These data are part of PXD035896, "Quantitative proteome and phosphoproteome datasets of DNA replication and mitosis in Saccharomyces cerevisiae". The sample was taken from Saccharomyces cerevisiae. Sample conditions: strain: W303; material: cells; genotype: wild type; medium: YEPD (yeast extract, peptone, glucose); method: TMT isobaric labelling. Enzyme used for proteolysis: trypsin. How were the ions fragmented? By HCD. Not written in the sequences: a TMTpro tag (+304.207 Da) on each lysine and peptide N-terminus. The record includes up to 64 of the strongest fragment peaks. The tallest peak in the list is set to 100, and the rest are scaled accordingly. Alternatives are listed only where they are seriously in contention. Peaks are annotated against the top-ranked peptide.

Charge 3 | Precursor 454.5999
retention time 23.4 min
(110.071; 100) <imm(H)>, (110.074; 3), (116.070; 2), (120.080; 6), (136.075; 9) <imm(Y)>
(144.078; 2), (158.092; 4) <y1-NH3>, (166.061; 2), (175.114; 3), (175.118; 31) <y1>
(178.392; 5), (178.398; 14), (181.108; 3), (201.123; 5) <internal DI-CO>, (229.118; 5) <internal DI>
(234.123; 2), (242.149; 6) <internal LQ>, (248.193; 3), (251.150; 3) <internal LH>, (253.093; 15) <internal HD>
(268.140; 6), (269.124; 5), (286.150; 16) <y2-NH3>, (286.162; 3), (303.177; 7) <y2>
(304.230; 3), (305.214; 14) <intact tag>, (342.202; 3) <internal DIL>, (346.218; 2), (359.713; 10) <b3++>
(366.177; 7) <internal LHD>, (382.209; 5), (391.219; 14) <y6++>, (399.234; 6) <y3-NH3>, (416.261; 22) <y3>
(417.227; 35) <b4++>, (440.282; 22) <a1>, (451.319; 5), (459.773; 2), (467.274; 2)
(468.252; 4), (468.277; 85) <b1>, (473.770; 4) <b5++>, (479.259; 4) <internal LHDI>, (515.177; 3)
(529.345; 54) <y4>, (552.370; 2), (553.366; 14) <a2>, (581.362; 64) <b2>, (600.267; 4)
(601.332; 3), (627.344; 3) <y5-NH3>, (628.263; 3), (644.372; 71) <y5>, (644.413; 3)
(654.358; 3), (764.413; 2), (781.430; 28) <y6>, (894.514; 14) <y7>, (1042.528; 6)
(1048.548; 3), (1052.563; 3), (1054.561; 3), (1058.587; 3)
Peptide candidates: {"YLHDILQR": 0.99}
Molecular formula: C56[13C]7H101N15[15N]2O16
Calculated monoisotopic mass: 1360.7788 Da
Precursor mass error: -0.7 ppm
Intensity explained: 85%
Protein match: Small ribosomal subunit protein mS35 (RSM24, Q03976)
Position in protein: 250-257
Protein's organism: Saccharomyces cerevisiae
Observed mass: 1360.778 Da
Residues whose order the peaks leave open: none